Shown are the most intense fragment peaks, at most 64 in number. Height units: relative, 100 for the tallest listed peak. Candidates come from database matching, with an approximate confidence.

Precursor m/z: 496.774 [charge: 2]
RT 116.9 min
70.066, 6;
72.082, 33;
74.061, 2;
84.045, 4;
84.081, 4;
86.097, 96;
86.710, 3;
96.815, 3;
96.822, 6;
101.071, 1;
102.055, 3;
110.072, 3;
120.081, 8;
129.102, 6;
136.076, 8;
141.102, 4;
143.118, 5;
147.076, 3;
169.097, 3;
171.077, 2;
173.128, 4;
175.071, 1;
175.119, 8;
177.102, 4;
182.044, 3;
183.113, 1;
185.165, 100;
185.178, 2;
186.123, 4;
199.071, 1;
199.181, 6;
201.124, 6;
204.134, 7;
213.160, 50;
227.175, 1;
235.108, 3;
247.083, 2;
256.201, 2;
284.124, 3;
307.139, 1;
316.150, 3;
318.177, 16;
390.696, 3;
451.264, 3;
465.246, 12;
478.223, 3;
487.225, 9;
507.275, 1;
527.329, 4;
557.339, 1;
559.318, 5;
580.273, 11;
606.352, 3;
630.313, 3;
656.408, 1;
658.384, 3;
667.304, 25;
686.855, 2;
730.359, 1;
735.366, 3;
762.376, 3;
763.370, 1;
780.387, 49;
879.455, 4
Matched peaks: no ion series assigned
Best candidate: no confident match
Measured neutral mass: 991.533 Da

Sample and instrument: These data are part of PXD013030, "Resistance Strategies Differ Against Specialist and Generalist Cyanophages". Sample details: organism: Synechococcus; treatment: uninfected. The proteins were cleaved with trypsin. For these measurements the instrument was Q Exactive and fragmentation was done by HCD.